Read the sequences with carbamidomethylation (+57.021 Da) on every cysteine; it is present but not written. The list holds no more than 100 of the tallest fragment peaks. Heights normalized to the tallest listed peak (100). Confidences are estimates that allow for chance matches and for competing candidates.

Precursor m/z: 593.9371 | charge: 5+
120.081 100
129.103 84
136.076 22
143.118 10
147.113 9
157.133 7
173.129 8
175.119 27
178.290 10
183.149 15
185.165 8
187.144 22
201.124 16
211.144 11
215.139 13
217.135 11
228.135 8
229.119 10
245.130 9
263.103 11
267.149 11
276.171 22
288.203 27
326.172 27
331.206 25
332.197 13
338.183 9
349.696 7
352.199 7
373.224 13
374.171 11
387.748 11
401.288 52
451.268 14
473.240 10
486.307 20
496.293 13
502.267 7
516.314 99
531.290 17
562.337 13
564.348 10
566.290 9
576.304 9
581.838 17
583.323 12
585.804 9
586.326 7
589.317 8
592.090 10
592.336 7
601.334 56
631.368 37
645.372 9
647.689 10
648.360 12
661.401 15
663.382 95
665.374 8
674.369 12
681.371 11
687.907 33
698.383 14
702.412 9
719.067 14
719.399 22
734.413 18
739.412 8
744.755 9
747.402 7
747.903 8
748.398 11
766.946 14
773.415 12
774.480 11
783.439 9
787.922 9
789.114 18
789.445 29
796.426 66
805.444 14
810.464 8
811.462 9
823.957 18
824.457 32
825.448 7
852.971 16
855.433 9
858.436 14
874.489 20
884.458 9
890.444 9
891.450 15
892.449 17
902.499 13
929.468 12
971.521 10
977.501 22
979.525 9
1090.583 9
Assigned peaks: 120.081 -> imm F, 175.119 -> y1, 183.149 -> PL-CO internal, 187.144 -> IT-CO internal, 201.124 -> LD-CO internal, 211.144 -> PL internal, 215.139 -> IT internal, 217.135 -> FP-CO internal, 228.135 -> IN internal, 229.119 -> LD internal, 245.130 -> FP internal, 263.103 -> FD internal, 276.171 -> b2, 288.203 -> y2, 326.172 -> PLD internal, 332.197 -> y5^2+, 338.183 -> THV internal, 349.696 -> b6^2+, 352.199 -> ITH internal, 373.224 -> b3, 374.171 -> PFE internal, 401.288 -> y3, 451.268 -> ITHV internal, 473.240 -> FPLD internal, 486.307 -> b4, 502.267 -> PFEK internal, 516.314 -> y4, 531.290 -> y13^3+, 562.337 -> PLITH internal, 581.838 -> b10^2+, 583.323 -> b15^3+, 601.334 -> b5, 631.368 -> b11^2+, 645.372 -> y5-H2O, 647.689 -> y16^3+, 661.401 -> PLITHV internal, 663.382 -> y5, 665.374 -> y11-H2O^2+, 674.369 -> y11^2+, 681.371 -> y17^3+, 687.907 -> b12^2+, 698.383 -> b6, 719.067 -> y18^3+, 719.399 -> y18^3+ M+1, 734.413 -> y6, 744.755 -> b19^3+, 747.903 -> y12^2+, 748.398 -> y12^2+ M+1, 787.922 -> y13-NH3^2+, 789.114 -> y20^3+, 789.445 -> y20^3+ M+1, 796.426 -> y13^2+, 811.462 -> b7, 852.971 -> y14^2+, 874.489 -> b15^2+, 902.499 -> y15^2+, 977.501 -> y8, 1090.583 -> y9
Candidate sequences: {"KFPLDPLITHVLPFEKINEAFDLLR": "firm"}
Theoretical neutral mass: 2964.6477 Da
Explained intensity: 69%
Cleavages seen: 22 of 24
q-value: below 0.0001
Protein's organism: Mus musculus
Measured neutral mass: 2964.649 Da
Residues the ladder does not order: K1-F2, N18-E19

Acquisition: The sample material stems from Mus musculus. Adult mouse testis lysate in nondenaturing buffer; IP with anti-SMG6, anti-SMG7 or rabbit IgG on Dynabeads Protein G; washed; nanoLC (C18, 30 min gradient) Orbitrap MS with HCD data-dependent acquisition. Sample details: material: chromatoid body from testis; genotype: Smg6 germ-cell conditional knockout (Ngn3-Cre); extract: DDX4 immunoprecipitation (chromatoid body isolation). The proteins underwent trypsin digestion. Data were collected with HCD fragmentation on LTQ Orbitrap Elite.